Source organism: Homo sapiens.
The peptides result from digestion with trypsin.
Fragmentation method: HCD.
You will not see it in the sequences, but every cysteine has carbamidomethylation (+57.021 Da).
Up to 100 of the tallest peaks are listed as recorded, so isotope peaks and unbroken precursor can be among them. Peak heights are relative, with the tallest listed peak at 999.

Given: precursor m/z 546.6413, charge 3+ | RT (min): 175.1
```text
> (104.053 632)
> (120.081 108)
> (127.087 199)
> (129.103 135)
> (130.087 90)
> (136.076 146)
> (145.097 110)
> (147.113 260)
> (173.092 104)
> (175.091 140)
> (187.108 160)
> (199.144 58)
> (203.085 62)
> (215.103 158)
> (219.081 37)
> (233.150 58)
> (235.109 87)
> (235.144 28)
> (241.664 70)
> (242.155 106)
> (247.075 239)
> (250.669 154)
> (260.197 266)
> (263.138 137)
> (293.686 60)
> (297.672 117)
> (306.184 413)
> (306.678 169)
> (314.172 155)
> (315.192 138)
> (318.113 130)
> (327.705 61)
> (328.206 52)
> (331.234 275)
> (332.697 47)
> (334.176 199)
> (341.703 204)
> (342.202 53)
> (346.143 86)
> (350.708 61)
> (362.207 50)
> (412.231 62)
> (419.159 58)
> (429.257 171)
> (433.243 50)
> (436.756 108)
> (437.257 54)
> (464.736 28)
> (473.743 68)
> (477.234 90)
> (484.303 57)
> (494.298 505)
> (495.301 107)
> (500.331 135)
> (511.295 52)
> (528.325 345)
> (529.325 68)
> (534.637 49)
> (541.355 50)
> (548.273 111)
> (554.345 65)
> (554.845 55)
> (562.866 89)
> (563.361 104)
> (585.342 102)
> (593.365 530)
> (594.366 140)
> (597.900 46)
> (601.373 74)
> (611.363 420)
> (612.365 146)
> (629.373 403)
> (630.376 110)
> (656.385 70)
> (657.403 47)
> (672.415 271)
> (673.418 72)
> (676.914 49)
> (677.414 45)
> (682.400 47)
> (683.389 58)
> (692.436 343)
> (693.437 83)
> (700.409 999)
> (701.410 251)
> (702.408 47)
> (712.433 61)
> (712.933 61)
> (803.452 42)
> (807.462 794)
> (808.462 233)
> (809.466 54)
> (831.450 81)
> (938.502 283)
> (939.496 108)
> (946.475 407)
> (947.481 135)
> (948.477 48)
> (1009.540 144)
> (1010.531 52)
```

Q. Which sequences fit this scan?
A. (+43.01)-RKTVTAMDVVYALK [99%]

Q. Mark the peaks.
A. 104.053 imm(M) | 129.103 y1-H2O | 130.087 y1-NH3 | 136.076 imm(Y) | 145.097 internal-TA-CO | 147.113 y1 | 173.092 internal-TA | 175.091 internal-AM-CO | 187.108 internal-DV-CO | 199.144 internal-VV | 203.085 internal-AM | 215.103 internal-DV | 219.081 internal-MD-CO | 235.109 internal-YA | 235.144 internal-VY-CO | 247.075 internal-MD | 260.197 y2 | 263.138 internal-VY | 306.184 b5-H2O 2+ | 306.678 b5-NH3 2+ | 314.172 internal-DVV | 315.192 b5 2+ | 318.113 internal-AMD | 331.234 y3 | 334.176 internal-VYA | 341.703 b6-H2O 2+ | 342.202 b6-H2O 2+ isotope | 346.143 internal-MDV | 350.708 b6 2+ | 362.207 internal-VVY | 412.231 b3-NH3 | 419.159 internal-TAMD | 429.257 b3 | 433.243 internal-VVYA | 464.736 b8-H2O 2+ | 473.743 b8 2+ | 477.234 internal-DVVY | 494.298 y4 | 495.301 y4 isotope | 500.331 a4 | 511.295 b4-NH3 | 528.325 b4 | 529.325 b4 isotope | 593.365 y5 | 594.366 y5 isotope | 601.373 a5 | 611.363 b5-H2O | 612.365 b5-H2O isotope | 629.373 b5 | 630.376 b5 isotope | 672.415 a6 | 673.418 a6 isotope | 682.400 b6-H2O | 683.389 b6-NH3 | 692.436 y6 | 693.437 y6 isotope | 700.409 b6 | 701.410 b6 isotope | 702.408 b6 2nd isotope | 803.452 a7 | 807.462 y7 | 808.462 y7 isotope | 809.466 y7 2nd isotope | 831.450 b7 | 938.502 y8 | 946.475 b8 | 947.481 b8 isotope | 948.477 b8 2nd isotope | 1009.540 y9

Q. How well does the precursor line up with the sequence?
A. m/z calculated: 546.6396. Resulting error: +3.1 ppm.

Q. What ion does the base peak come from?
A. m/z 700.409 is identified as b6, representing the first 6 residues (RKTVTA), charge 1+.

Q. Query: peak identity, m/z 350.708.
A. It is b6 2+ at m/z 350.708: the first 6 residues (RKTVTA), charge 2+.